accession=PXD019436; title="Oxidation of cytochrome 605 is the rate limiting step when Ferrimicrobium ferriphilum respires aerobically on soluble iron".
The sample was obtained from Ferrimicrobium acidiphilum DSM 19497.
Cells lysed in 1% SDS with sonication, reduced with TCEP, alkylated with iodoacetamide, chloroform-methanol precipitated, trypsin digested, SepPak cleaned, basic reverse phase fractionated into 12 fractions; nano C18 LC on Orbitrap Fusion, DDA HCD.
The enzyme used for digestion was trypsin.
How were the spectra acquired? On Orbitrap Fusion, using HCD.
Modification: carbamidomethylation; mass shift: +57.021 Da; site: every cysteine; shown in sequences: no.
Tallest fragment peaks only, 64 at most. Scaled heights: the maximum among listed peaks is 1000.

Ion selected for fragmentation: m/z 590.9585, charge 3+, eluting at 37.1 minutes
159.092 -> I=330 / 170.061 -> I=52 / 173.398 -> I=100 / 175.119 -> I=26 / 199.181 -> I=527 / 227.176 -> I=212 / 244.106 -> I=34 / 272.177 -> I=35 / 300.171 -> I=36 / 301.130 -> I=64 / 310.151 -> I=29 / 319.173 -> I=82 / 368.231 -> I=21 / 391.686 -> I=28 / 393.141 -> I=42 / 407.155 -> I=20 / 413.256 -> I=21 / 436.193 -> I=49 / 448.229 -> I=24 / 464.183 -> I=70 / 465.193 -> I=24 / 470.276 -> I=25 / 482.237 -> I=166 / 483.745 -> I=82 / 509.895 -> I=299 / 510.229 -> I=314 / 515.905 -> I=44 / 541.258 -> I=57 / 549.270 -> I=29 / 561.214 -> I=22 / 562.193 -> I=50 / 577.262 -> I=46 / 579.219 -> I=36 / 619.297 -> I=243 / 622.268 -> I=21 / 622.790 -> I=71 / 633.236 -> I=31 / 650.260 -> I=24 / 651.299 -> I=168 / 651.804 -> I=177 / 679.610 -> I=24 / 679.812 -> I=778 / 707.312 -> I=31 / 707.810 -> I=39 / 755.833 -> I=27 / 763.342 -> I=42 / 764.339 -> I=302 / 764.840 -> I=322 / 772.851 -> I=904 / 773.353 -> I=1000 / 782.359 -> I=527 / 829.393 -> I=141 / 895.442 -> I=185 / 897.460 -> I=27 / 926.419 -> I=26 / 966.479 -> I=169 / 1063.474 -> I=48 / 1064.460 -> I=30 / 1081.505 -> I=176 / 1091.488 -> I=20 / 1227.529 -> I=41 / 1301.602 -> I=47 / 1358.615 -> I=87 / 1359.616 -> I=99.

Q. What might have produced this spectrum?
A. ILWGGYDAIYHYGSR
Probability: 99%

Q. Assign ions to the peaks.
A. 773.353 [y13^2+ 13C], 772.851 [y13^2+], 679.812 [y12^2+], 199.181 [a2], 782.359 [y6], 159.092 [immonium W], 619.297 [y5], 227.176 [b2], 895.442 [y7], 651.804 [y11^2+ 13C], 1081.505 [y9], 966.479 [y8], 651.299 [y11^2+], 482.237 [y4], 829.393 [y14^2+], 1359.616 [y12 13C], 1358.615 [y12], 319.173 [y3], 483.745 [y8^2+], 622.790 [y10^2+], 301.130 [internal-YH], 541.258 [y9^2+], 1301.602 [y11], 393.141 [internal-GGYD], 300.171 [internal-LW], 272.177 [internal-LW-CO], 244.106 [internal-WG], 310.151 [y5^2+], 391.686 [y6^2+], 175.119 [y1], 470.276 [b4], 448.229 [y7^2+], 413.256 [b3], 407.155 [internal-GYDA]

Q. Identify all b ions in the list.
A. b2, b3 and b4.

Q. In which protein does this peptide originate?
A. Gamma-glutamylputrescine oxidoreductase (puuB2, A0A0D8FXG9), residues 310 to 324.

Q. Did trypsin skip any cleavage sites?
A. Zero.